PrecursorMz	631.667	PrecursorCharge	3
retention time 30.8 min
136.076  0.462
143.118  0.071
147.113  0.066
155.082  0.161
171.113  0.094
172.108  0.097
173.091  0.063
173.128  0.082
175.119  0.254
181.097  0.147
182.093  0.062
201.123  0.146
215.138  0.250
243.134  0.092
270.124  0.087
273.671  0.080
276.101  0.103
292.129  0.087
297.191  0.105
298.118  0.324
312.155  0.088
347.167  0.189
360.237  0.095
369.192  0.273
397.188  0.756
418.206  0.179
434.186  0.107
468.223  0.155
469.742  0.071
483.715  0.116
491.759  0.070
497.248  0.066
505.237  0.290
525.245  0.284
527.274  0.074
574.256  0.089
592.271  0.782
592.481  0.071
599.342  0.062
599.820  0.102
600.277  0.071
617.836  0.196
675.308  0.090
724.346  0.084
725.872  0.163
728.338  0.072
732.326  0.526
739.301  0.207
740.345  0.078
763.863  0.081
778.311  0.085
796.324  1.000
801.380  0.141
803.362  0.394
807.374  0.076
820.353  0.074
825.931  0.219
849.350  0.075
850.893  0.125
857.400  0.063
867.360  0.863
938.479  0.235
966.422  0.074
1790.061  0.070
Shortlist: {"EISLSEPAKPGSAHVQSR": 0.90}
Elemental formula: C80H133N25O28
Matched intensity: 13%
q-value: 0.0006
Organism: Homo sapiens
Measured neutral mass: 1891.979 Da
Peak labels:
- y1, 175.12
- a2, 215.14
- y9, 938.48
- y16^2, 825.93
- y12^2, 617.84
- y14^2, 725.87
- b2, 243.13
- b3-H2O, 312.16
- y9^2, 469.74

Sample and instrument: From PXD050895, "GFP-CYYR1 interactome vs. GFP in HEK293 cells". The sample material stems from Homo sapiens. Experimental condition: strain: HEK293; material: cell lysate; extract: GFP-Trap affinity pull-down. Enzymatic digestion was performed using trypsin. Spectra were recorded on Q Exactive HF-X using HCD fragmentation.